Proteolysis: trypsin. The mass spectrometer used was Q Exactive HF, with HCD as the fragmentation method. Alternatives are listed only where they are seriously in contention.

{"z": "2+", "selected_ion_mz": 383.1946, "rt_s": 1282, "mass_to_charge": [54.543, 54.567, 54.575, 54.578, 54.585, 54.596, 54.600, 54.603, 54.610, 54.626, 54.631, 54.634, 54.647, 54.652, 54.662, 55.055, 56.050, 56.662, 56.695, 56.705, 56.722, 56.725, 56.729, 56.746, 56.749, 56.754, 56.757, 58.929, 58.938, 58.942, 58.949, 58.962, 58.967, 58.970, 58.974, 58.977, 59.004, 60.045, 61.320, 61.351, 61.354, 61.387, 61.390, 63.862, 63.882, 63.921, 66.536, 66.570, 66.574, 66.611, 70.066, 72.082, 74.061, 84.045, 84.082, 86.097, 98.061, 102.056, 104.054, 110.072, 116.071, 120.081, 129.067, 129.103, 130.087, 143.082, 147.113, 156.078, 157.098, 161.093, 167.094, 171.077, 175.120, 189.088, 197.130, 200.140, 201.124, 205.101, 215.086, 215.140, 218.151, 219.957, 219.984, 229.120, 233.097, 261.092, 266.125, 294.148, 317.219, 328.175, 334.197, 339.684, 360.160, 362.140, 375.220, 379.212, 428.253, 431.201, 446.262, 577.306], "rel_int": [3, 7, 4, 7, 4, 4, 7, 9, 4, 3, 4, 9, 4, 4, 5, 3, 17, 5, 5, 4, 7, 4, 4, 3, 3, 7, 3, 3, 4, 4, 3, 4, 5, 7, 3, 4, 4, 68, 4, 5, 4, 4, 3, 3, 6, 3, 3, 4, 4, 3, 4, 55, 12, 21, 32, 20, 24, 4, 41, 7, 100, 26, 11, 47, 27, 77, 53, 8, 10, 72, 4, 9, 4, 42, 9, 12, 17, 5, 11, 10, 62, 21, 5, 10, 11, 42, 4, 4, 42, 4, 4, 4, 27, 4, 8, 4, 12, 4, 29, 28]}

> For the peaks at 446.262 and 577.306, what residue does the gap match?
Difference 131.044, in line with methionine (M) (residue mass 131.040).

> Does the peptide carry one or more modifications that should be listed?
No reportable modification.

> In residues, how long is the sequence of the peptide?
Residue count: 7.

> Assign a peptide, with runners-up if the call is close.
#1 STMEVAK (very high)

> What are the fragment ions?
60.045: a1+, 72.082: immonium V, 74.061: immonium T, 84.045: immonium E-H2O, 84.082: immonium K-NH3, 102.056: immonium E, 104.054: immonium M, 129.103: y1-H2O+, 130.087: y1-NH3+, 147.113: y1+, 161.093: a2+, 171.077: b2-H2O+, 189.088: b2+, 200.140: y2-H2O+, 201.124: y2-NH3+, 218.151: y2+, 317.219: y3+, 360.160: MEV internal, 362.140: TME internal, 428.253: y4-H2O+, 431.201: MEVA internal, 446.262: y4+, 577.306: y5+

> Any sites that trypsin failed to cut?
Zero.

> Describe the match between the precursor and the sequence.
m/z (calc) = 383.1942; error = +1.1 ppm.